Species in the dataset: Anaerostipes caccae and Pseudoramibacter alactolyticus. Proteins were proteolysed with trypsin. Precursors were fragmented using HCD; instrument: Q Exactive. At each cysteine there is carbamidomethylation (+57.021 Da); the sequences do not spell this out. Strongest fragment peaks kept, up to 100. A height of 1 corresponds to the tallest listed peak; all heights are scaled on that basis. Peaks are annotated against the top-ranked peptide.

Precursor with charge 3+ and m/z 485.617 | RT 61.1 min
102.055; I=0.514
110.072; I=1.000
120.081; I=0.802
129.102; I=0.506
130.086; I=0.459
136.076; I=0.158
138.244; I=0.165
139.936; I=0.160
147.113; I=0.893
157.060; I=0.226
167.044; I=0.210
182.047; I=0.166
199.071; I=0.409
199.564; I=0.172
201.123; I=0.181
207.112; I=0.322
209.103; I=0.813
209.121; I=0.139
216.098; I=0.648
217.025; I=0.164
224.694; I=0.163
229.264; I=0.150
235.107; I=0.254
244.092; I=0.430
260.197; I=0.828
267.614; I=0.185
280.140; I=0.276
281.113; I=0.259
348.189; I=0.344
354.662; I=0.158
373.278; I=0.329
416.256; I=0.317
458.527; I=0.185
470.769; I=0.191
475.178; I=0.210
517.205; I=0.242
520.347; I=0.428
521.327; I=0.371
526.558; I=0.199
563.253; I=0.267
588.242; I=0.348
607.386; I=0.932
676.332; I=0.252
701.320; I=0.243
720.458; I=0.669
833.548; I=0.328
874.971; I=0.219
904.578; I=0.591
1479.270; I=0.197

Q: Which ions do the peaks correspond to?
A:
110.072 → imm(H)
607.386 → y(5)
147.113 → y(1)
260.197 → y(2)
209.103 → int AH
120.081 → imm(F)
720.458 → y(6)
216.098 → a(2)
904.578 → y(8)
102.055 → imm(E)
129.102 → y(1)-H2O
130.086 → y(1)-NH3
244.092 → b(2)
520.347 → y(4)
521.327 → y(9)++
348.189 → int LSF
373.278 → y(3)
833.548 → y(7)
207.112 → int SF-CO
280.140 → int AHA
235.107 → int SF
201.123 → int LS

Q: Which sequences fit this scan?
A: NEVAHAILSFILK
Probability correct: 0.99
Also possible: none found